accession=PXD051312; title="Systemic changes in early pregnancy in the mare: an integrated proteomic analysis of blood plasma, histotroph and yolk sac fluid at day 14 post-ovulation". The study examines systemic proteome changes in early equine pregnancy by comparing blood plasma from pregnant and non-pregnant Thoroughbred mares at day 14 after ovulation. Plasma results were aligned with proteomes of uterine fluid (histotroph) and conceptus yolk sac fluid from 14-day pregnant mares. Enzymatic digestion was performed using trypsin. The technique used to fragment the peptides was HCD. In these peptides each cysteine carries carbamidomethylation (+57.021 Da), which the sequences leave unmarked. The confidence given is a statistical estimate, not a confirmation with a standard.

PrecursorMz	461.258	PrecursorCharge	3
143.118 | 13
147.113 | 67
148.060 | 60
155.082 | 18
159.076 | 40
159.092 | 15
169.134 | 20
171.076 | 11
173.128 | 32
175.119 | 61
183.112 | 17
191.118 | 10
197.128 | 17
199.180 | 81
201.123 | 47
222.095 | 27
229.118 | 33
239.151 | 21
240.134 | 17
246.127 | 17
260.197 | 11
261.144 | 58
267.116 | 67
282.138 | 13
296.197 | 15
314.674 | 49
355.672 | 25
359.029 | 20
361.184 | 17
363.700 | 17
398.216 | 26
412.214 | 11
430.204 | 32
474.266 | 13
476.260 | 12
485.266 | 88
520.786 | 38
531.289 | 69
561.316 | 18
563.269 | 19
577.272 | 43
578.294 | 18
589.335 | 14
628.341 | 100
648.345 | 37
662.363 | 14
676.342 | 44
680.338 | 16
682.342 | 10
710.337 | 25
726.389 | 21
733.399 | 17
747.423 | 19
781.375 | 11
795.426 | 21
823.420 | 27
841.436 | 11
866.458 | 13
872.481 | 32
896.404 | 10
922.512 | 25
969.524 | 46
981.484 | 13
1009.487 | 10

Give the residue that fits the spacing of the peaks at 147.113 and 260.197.
A residue mass of 113.084, that of leucine or isoleucine (L/I), matches the observed gap of 113.084.

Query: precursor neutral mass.
1380.752 Da; that is (m/z − 1.00728) times 3.

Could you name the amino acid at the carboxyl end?
Lysine, K.

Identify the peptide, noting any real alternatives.
1. IIDAPGHRDFIK: very strong, 99%

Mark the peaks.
{"485.266": "y8++", "199.180": "a2", "147.113": "y1", "969.524": "y8", "520.786": "y9++", "872.481": "y7", "710.337": "int. PGHRDF", "563.269": "int. PGHRD", "578.294": "y10++", "476.260": "y8-H2O++", "260.197": "y2"}

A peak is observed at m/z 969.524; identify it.
That peak, m/z 969.524, is y8: the last 8 residues (PGHRDFIK), charge 1+.